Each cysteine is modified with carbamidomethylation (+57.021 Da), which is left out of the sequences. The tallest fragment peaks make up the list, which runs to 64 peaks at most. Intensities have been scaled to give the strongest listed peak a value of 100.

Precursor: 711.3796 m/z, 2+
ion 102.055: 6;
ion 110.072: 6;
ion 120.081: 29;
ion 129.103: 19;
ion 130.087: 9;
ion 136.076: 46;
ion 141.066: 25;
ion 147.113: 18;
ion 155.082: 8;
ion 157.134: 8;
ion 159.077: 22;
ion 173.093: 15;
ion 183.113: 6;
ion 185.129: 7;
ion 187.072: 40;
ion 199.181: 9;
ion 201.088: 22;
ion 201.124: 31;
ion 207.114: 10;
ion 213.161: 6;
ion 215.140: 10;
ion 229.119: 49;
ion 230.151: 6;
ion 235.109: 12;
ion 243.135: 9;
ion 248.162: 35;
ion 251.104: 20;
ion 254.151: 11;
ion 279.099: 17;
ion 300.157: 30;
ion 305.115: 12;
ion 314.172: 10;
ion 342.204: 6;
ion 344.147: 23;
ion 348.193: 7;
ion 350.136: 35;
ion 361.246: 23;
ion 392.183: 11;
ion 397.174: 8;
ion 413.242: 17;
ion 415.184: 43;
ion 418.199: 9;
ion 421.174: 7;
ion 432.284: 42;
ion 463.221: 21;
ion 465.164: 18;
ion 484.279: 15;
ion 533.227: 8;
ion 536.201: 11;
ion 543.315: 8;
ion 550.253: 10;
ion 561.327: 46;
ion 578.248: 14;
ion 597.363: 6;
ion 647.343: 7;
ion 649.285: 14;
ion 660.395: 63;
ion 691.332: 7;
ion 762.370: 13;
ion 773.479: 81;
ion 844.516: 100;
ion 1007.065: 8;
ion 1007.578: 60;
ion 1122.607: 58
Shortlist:
- ADIDYALVEALTK (confidence 99%)
Modifications: none | Elemental formula: C64H104N14O22 | Mass error: -0.2 ppm | Intensity explained: 84% | Order not shown by the fragments: A1-D2
Marked peaks: 147.113: y1 +K, 248.162: y2 +T, 361.246: y3 +L, 432.284: y4 +A, 561.327: y5 +E, 660.395: y6 +V, 773.479: y7 +L, 844.516: y8 +A, 1007.578: y9 +Y, 1122.607: y10 +D, 187.072: b2 +AD, 300.157: b3 +I, 415.184: b4 +D, 578.248: b5 +Y, 649.285: b6 +A, 762.370: b7 +L, 129.103: y1-H2O, 130.087: y1-NH3, 230.151: y2-H2O, 543.315: y5-H2O, 397.174: b4-H2O, 159.077: a2, 550.253: a5, 157.134: AL-CO internal, 173.093: EA-CO internal, 185.129: AL internal, 201.088: EA internal, 201.124: DI-CO internal, 207.114: YA-CO internal, 213.161: LV internal, 215.140: LT internal, 229.119: DI internal, 235.109: YA internal, 251.104: DY-CO internal, 279.099: DY internal, 314.172: EAL internal, 342.204: LVE internal, 344.147: DID internal, 348.193: YAL internal, 350.136: DYA internal, 392.183: IDY internal, 413.242: ALVE internal, 463.221: IDYA internal, 102.055: E immonium, 136.076: Y immonium

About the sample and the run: The sample: organism: mouse cecal microbiota; treatment: 100% U-13C glucose labelling; medium: deoxygenated M9 medium with 0.3 g/L sodium thioglycolate; setting: anaerobic incubation. Peptides were generated by digestion with trypsin. These are HCD spectra acquired on Orbitrap Fusion Lumos.